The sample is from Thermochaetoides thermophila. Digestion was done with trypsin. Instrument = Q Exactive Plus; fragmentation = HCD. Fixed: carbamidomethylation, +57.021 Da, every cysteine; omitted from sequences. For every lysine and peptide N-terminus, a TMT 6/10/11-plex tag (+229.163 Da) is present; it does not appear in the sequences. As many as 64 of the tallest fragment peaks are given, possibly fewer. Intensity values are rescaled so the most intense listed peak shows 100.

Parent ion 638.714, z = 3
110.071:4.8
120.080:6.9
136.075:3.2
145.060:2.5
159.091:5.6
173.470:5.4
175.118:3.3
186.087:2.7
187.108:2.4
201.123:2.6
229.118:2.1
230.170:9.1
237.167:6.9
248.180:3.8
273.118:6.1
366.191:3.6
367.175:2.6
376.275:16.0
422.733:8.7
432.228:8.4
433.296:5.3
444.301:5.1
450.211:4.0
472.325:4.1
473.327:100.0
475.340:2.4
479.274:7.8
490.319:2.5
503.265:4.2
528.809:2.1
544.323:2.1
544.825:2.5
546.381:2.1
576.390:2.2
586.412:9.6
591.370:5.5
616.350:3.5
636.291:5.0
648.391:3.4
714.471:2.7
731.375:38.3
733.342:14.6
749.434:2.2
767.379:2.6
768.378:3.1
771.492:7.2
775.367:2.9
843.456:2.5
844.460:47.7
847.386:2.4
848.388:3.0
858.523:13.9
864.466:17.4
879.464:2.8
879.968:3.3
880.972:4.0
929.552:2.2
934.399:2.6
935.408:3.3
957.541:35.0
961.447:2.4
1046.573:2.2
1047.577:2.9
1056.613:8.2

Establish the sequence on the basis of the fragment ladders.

The neutral mass is 1913.120 Da for the 3+ precursor at m/z 638.714.

y-ion series, C-terminus onward, starting at 19.018 (water plus a proton):
y1 376.275: +357.257 = K(+229.16)
y2 473.327: +97.052 = P
y3 586.412: +113.085 = L/I
y4 714.471: +128.059 = Q
y5 771.492: +57.021 = G
y6 858.523: +87.031 = S
The last y ion falls 1055.60 short of MH+, which corresponds to a gap, not read here

b ions: N-terminus first, starting mass one proton (1.007):
b2 432.228: +431.221 = possibly A + M, or D + S, after taking off the terminal +229.16
b3 503.265: +71.037 = A
b4 616.350: +113.085 = L/I
b5 731.375: +115.025 = D
b6 844.460: +113.085 = L/I
b7 957.541: +113.081 = L/I
b8 1056.613: +99.072 = V

From these steps alone: [431.221]ALDLLVSGQLPK. L is written for L/I.

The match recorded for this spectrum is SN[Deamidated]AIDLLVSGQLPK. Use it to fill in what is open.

The gap of 431.221 is [TMT6plex]-SN[Deamidated], calculated 431.222.
Whole peptide: calculated 1913.124 Da, measured 1913.120.

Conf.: almost certain, 98%
Identified fragments: 376.275 -> y1 +K; 473.327 -> y2 +P; 237.167 -> y2 2+; 586.412 -> y3 +L; 714.471 -> y4 +Q; 771.492 -> y5 +G; 858.523 -> y6 +S; 432.228 -> b2 +SN[Deamidated]; 503.265 -> b3 +A; 616.350 -> b4 +I; 731.375 -> b5 +D; 844.460 -> b6 +L; 957.541 -> b7 +L; 1056.613 -> b8 +V; 929.552 -> a7; 145.060 -> int SG; 186.087 -> int GQ; 187.108 -> int VS; 201.123 -> int ID-CO; 229.118 -> int ID; 273.118 -> int SGQ; 230.170 -> intact tag